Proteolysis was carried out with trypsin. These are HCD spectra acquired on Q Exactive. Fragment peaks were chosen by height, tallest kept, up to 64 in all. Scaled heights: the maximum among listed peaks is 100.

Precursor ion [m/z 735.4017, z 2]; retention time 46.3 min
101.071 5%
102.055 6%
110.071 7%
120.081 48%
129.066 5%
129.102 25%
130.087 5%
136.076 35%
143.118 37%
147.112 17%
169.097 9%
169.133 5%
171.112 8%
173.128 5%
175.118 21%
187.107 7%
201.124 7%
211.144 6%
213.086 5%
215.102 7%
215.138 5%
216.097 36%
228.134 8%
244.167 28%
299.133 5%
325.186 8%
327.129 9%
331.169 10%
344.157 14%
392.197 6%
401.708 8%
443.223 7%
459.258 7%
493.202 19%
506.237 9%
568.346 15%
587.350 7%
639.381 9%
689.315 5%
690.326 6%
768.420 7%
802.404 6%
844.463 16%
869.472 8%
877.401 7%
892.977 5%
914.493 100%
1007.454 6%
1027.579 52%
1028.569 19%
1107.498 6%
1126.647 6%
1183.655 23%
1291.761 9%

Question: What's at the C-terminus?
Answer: That is arginine (R).

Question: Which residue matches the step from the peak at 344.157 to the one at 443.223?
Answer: A gap of 99.066 fits valine (V), residue mass 99.068.

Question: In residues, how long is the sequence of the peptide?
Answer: It has 14 residues.

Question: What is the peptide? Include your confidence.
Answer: TNAGVLPTEAVIER
Assignment confidence: 0.99
Lower-ranked matches: none close

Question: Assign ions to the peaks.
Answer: 102.055 immonium E, 175.118 y1, 216.097 b2, 228.134 internal AGV, 327.129 b4-17, 344.157 b4, 443.223 b5, 587.350 y5, 914.493 y8, 1027.579 y9, 1126.647 y10, 1183.655 y11

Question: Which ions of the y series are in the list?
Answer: y1, y5, y8, y9, y10 and y11.

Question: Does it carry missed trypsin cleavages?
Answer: No.